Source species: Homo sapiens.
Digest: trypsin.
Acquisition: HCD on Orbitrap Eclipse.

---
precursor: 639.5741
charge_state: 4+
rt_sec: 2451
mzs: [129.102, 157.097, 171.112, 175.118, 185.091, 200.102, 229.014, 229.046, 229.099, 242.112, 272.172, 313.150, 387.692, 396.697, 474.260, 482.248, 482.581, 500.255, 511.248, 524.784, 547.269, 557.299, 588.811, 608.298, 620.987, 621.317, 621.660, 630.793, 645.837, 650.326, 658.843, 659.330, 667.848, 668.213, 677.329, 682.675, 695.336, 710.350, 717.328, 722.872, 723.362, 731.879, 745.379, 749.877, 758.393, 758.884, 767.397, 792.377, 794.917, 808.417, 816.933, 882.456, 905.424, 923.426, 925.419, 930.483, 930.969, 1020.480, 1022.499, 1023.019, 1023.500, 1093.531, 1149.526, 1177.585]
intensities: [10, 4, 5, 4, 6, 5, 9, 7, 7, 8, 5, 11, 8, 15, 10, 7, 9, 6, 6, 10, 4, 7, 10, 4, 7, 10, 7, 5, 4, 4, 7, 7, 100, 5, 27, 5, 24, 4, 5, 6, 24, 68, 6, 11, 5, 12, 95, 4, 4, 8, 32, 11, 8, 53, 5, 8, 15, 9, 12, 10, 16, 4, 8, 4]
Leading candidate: SPGAPTPSPMVAQGTQTPHRPSTPR
Assignment confidence: confident
Chemical formula: C108H175N35O35S | Monoisotopic mass: 2554.2711 Da | Explained intensity: 79% | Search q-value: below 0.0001 | From protein: Protein bassoon (BSN, Q9UPA5) | Residues: 1520-1544 | Neutral mass: 2554.267 Da
Fragment annotation:
- y1, 175.118
- y2, 272.172
- y5, 557.299
- y8++, 474.260
- y9++, 524.784
- y10++, 588.811
- y12++, 667.848
- y13++, 731.879
- y14++, 767.397
- y15++, 816.933
- y16++, 882.456
- y17++, 930.969
- y17+++, 620.987
- y19++, 1023.019
- b2, 185.091
- b3, 242.112
- b4, 313.150
- b6, 511.248
- b7, 608.298
- b8, 695.336
- b9, 792.377
- b10, 923.426
- b11, 1022.499
- b12, 1093.531
- y8-NH3, 930.483
- y12-H2O++, 658.843
- y12-NH3++, 659.330
- y13-H2O++, 722.872
- y13-NH3++, 723.362
- y14-H2O++, 758.393
- y14-NH3++, 758.884
- y15-NH3++, 808.417
- y23-NH3++, 1177.585
- b8-H2O, 677.329
- b10-H2O, 905.424
- a2, 157.097
- int VA, 171.112
- int AQ, 200.102
- int PM, 229.099
- y17+++ M+1, 621.317